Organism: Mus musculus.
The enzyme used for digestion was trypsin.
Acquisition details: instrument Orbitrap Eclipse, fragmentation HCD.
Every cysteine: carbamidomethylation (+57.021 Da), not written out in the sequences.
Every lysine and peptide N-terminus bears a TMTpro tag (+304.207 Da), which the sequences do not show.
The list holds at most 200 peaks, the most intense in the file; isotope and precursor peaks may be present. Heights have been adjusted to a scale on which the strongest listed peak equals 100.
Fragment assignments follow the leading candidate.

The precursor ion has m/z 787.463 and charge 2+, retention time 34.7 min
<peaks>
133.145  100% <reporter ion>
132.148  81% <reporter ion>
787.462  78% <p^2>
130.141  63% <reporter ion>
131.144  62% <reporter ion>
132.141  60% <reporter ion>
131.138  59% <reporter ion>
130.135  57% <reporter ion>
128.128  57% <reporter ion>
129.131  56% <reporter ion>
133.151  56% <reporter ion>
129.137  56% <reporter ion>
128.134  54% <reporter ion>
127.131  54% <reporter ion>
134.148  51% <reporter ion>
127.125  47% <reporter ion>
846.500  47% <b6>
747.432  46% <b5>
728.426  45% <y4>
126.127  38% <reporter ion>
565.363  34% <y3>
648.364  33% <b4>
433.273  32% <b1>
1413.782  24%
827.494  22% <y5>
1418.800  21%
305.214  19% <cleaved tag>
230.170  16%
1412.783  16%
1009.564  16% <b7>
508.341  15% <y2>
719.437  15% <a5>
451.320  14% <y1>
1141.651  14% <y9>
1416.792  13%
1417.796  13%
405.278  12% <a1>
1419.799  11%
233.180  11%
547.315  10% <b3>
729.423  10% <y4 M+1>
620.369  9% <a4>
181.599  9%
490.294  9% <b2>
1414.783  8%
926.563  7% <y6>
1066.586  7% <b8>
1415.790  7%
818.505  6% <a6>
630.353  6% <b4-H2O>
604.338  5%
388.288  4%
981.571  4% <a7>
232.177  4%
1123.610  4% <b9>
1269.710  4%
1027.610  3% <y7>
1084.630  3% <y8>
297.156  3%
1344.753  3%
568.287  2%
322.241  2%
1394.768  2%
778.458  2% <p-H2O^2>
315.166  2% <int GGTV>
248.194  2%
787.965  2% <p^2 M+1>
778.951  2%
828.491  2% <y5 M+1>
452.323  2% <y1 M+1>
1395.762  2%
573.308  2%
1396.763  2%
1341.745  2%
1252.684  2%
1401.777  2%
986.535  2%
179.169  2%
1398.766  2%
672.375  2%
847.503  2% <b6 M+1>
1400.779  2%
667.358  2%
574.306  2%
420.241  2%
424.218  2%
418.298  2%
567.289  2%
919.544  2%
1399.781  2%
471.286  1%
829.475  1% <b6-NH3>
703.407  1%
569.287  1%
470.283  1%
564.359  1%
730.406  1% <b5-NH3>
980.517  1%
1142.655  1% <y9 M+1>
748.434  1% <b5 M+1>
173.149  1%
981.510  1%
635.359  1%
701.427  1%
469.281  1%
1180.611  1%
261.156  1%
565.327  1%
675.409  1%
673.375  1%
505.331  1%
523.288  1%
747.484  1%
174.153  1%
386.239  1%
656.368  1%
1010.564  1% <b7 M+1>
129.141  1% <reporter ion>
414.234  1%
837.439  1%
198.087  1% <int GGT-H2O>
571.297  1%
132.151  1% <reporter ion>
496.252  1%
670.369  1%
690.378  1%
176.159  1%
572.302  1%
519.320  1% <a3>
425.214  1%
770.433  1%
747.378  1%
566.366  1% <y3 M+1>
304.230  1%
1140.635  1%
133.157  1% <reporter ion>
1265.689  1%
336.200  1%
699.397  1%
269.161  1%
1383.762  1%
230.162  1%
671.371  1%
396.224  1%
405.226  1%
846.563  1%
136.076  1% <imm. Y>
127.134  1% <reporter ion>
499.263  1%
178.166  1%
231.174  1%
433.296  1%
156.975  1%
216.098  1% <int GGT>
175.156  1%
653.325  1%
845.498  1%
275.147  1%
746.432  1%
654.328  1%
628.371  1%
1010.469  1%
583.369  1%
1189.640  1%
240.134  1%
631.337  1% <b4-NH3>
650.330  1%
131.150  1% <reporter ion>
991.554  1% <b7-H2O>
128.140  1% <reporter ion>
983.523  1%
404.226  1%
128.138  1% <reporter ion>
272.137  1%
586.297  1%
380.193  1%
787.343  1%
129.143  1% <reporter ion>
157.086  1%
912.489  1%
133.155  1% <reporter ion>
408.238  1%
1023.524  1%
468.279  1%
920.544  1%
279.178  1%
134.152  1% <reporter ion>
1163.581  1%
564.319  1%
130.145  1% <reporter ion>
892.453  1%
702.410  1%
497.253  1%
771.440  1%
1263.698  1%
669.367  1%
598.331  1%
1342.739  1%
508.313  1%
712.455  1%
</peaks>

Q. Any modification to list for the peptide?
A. No, there is none to report.

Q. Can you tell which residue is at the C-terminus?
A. It is lysine (K).

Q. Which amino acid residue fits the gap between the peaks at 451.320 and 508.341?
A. The step is 57.021; glycine (G) has residue mass 57.021 and matches it.

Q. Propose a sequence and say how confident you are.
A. QGGTVVYGGK
Chance of being right: 99%
Could also be: nothing close

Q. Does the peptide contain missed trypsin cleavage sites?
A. The peptide contains none.

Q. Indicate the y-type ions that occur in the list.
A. y1, y2, y3, y4, y5, y6, y7, y8 and y9.